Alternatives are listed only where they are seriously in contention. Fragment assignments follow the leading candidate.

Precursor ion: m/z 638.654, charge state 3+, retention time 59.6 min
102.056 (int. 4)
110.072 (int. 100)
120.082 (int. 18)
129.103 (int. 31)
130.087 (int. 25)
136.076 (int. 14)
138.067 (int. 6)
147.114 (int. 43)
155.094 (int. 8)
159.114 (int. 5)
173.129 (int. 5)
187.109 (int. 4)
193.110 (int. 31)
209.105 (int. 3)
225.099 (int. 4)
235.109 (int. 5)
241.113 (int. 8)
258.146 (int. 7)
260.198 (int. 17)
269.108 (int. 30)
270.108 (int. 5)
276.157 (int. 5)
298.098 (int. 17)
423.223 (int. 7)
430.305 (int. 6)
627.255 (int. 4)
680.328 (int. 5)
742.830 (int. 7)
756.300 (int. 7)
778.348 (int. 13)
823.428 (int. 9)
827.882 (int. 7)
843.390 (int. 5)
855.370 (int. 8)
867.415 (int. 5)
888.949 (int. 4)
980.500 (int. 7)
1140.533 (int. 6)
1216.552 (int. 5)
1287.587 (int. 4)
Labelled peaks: 147.114 (y1); 260.198 (y2); 430.305 (y4); 823.428 (y15 2+); 888.949 (y16 2+); 269.108 (b2); 742.830 (b13 2+); 778.348 (b14 2+); 827.882 (b15 2+); 129.103 (y1-H2O); 130.087 (y1-NH3); 241.113 (a2); 102.056 (imm. E); 110.072 (imm. H)
Peptide: HMSLNSDADRIEN[+0.9840]AVLK
Estimated confidence: tentative, 60%
Lower-ranked matches: HMSLN[+0.9840]SDADRIENAVLK (speculative, 25%)
Organism: Candida albicans

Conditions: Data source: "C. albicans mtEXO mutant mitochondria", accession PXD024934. The analysed material came from Candida albicans. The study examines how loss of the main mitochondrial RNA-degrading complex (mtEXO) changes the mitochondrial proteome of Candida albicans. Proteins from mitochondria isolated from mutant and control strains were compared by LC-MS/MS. The protein sample was treated with trypsin for digestion. MS2 spectra: HCD, acquired on LTQ Orbitrap Elite.